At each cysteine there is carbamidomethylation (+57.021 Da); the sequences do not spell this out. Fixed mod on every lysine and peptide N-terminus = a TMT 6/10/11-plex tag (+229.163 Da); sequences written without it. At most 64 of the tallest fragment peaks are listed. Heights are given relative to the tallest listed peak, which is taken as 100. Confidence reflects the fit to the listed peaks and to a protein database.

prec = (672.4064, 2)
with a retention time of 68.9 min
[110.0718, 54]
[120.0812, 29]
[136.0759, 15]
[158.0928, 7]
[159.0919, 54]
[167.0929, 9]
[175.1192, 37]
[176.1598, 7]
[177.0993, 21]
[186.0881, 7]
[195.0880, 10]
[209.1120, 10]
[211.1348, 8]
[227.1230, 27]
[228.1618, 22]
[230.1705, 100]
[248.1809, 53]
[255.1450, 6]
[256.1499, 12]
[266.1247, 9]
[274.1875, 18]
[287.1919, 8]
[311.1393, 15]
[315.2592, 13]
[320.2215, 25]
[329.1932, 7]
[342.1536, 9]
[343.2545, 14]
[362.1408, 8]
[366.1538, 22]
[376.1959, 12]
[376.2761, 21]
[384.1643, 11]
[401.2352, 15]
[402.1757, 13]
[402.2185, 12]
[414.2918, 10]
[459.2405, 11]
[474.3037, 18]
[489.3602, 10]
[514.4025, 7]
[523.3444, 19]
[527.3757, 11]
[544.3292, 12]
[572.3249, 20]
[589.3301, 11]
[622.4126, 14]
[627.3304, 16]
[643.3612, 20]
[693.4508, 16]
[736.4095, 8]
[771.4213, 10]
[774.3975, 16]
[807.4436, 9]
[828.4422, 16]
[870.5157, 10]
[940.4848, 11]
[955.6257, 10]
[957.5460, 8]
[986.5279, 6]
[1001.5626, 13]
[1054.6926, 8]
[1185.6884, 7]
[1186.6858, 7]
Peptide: IAIIDDSIVR - almost certain
Modifications: only the fixed ones
Precursor error: -3.0 ppm
Share of listed intensity explained: 26%
Protein: Amidophosphoribosyltransferase (purF, Q55038)
Peak identities: tag ion = 230.1705, y1+ = 175.1192, y4+ = 474.3037, y2+ = 274.1875, b1+ = 343.2545, a1+ = 315.2592, y9+ = 1001.5626, y5+ = 589.3301, b3+ = 527.3757, b2+ = 414.2918, b6+ = 870.5157, b7+ = 957.5460, y1-NH3+ = 158.0928

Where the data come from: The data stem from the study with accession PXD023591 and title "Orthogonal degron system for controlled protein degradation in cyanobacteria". The sample was obtained from Synechococcus elongatus PCC 7942 = FACHB-805. Sample details: strain: PCC 7942; method: TMT labelling, nanoLC-MS/MS Q Exactive HF-X, HCD DDA; mixed conditions: uninduced, 2 h induced, 4 h induced degron system (3 replicates each). Cleavage enzyme: trypsin.